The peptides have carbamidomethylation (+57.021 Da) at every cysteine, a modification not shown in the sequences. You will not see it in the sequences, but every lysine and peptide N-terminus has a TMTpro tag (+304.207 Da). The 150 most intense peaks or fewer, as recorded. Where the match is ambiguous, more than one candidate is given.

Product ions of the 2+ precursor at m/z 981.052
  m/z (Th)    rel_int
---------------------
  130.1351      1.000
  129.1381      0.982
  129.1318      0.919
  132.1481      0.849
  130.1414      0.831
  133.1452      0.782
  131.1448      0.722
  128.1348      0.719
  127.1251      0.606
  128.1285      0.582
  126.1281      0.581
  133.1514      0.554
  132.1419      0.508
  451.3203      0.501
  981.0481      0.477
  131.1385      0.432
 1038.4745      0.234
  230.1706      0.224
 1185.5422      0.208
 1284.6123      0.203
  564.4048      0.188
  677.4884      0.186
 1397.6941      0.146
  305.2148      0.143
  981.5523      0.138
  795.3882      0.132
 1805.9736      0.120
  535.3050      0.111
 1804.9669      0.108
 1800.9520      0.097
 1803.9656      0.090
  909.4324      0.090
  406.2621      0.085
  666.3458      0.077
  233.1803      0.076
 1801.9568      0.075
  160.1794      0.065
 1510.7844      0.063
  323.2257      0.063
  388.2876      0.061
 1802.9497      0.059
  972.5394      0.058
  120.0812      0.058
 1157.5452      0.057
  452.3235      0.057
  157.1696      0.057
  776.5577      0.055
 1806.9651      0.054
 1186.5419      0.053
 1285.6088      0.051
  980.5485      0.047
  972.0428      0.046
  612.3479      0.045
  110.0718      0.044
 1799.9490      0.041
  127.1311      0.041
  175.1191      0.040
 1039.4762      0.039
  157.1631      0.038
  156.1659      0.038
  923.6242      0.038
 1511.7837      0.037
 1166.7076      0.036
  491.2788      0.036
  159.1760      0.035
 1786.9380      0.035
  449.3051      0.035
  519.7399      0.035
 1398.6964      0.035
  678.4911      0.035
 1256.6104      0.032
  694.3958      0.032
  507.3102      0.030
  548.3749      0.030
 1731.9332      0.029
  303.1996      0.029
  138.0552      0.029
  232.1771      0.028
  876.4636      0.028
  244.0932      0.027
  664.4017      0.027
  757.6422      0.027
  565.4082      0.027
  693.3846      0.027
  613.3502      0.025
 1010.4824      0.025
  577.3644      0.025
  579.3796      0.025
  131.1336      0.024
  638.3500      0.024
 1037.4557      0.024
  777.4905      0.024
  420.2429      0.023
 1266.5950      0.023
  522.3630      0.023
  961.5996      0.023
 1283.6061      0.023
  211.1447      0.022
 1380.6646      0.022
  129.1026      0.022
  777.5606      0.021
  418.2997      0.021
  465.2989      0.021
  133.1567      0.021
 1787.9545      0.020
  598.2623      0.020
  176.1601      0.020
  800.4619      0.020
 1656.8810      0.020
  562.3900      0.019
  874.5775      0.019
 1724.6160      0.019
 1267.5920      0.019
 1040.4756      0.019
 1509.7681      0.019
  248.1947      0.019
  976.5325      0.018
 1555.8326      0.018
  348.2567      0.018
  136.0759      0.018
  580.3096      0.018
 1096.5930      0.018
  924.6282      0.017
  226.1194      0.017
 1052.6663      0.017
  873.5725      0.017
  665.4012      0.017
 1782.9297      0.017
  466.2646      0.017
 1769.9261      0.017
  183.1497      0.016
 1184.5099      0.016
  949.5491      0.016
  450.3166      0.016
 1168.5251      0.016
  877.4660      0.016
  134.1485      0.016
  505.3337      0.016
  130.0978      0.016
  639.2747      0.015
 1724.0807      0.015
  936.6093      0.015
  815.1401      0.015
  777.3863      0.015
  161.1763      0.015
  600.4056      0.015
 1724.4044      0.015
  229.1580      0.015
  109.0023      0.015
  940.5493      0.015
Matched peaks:
m/z 451.3203: y1
m/z 564.4048: y2
m/z 677.4884: y3
m/z 776.5577: y4
m/z 923.6242: y5
m/z 1052.6663: y6
m/z 1166.7076: y7
m/z 1555.8326: y10
m/z 406.2621: b1
m/z 535.3050: b2
m/z 666.3458: b3
m/z 795.3882: b4
m/z 909.4324: b5
m/z 1038.4745: b6
m/z 1185.5422: b7
m/z 1284.6123: b8
m/z 1397.6941: b9
m/z 1510.7844: b10
m/z 1168.5251: b7-NH3
m/z 1266.5950: b8-H2O
m/z 1380.6646: b9-NH3
m/z 507.3102: a2
m/z 638.3500: a3
m/z 1010.4824: a6
m/z 1157.5452: a7
m/z 1256.6104: a8
m/z 972.0428: precursor-H2O^2
m/z 981.0481: precursor^2
m/z 244.0932: int EN
m/z 120.0812: F immonium
m/z 305.2148: whole tag
m/z 126.1281: tag reporter
m/z 127.1251: tag reporter
m/z 127.1311: tag reporter
m/z 128.1285: tag reporter
m/z 128.1348: tag reporter
m/z 129.1318: tag reporter
m/z 129.1381: tag reporter
m/z 130.1351: tag reporter
m/z 130.1414: tag reporter
m/z 131.1336: tag reporter
m/z 131.1385: tag reporter
m/z 131.1448: tag reporter
m/z 132.1419: tag reporter
m/z 132.1481: tag reporter
m/z 133.1452: tag reporter
m/z 133.1514: tag reporter
m/z 133.1567: tag reporter
m/z 134.1485: tag reporter
m/z 452.3235: y1 iso1
m/z 565.4082: y2 iso1
m/z 678.4911: y3 iso1
m/z 777.5606: y4 iso1
m/z 924.6282: y5 iso1
m/z 972.5394: precursor-H2O^2 iso1
m/z 981.5523: precursor^2 iso1
m/z 1039.4762: b6 iso1
m/z 1040.4756: b6 iso2
m/z 1186.5419: b7 iso1
m/z 1267.5920: b8-H2O iso1
m/z 1285.6088: b8 iso1
m/z 1398.6964: b9 iso1
m/z 1511.7837: b10 iso1
Best hit: TEMENEFVLIK, probability 99%
Mods: only the fixed ones
Calculated monoisotopic mass: 1960.0836 Da
Bond coverage: 10 of 10
Measured neutral mass: 1960.089 Da
Order taken from the database: none

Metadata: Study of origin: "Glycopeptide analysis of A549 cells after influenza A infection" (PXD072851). Experimental condition: organism: Homo sapiens; influenza A virus; strain: A549; material: cells; fraction: F13. Proteins were digested with trypsin. These are HCD spectra.